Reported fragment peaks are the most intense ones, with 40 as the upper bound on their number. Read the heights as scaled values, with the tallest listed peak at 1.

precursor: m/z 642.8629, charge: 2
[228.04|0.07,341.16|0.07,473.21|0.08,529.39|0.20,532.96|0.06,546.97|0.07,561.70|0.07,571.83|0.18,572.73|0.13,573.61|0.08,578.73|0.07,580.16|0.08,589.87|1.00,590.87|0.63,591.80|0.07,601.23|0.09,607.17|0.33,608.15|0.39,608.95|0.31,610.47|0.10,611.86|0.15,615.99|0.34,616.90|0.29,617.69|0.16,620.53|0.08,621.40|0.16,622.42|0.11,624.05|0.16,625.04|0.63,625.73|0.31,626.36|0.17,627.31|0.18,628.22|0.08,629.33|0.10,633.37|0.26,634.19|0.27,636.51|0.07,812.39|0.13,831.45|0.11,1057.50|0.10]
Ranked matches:
#1 (+57.02)-AVLIDKDQTPK 30%
Measured neutral mass: 1283.711 Da
Assignments: 473.21 [y4], 831.45 [y7], 1057.50 [y9], 529.39 [y9++], 578.73 [y10++], 228.04 [b2], 341.16 [b3], 812.39 [b7]

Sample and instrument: Enzyme: trypsin. Ions fragmented via CID. Fragment m/z values are accurate only to about 0.5.